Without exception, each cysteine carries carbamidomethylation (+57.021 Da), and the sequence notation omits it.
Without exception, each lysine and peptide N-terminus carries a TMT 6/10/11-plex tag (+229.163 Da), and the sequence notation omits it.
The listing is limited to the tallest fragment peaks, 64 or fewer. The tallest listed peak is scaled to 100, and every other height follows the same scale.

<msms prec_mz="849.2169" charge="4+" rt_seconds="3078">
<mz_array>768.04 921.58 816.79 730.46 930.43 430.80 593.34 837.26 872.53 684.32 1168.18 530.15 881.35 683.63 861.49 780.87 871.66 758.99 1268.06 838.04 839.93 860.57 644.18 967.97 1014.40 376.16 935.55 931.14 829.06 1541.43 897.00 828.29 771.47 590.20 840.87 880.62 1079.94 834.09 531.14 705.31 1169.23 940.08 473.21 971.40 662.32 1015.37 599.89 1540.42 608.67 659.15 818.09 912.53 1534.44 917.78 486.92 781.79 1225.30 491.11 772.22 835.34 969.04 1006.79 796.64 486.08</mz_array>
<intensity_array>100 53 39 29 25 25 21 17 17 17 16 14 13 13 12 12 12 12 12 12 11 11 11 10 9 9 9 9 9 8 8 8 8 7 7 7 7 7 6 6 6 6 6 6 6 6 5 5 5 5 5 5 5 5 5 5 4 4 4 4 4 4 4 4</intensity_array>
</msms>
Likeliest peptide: TKGDTPASAGDTLSVPAPAVQHEDTIK
Conf.: high, 99%
Modifications: only the fixed ones; Calculated mass: 3392.8396 Da; Matched intensity: 50%; Protein's organism: Mus musculus; Order not fixed by the main ion series: T1-D4, T5-P6, A7-D11, P16-A17, P18-Q21, H22-E23, T25-I26
Ion assignments:
y1	376.16
b4(2+)	430.80
b6(2+)	530.15
y17(3+) or y10(2+)	684.32
y4	705.31
b11(2+)	730.46
y12(2+)	768.04
b12(2+)	780.87
b13(2+)	837.26
b4	860.57
b14(2+)	881.35
y15(2+)	917.78
b15-H2O(2+)	921.58
b15(2+)	930.43
b24(3+)	935.55
y16(2+)	967.97
y6	971.40
b17(2+)	1014.40
y23(2+)	1268.06

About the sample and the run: Biological source: Mus musculus. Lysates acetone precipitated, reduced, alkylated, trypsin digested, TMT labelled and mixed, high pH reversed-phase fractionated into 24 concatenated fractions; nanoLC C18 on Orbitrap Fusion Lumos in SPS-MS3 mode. The peptides come from proteins digested with trypsin. Ion dissociation was performed by CID. Fragment tolerance: 0.5 m/z.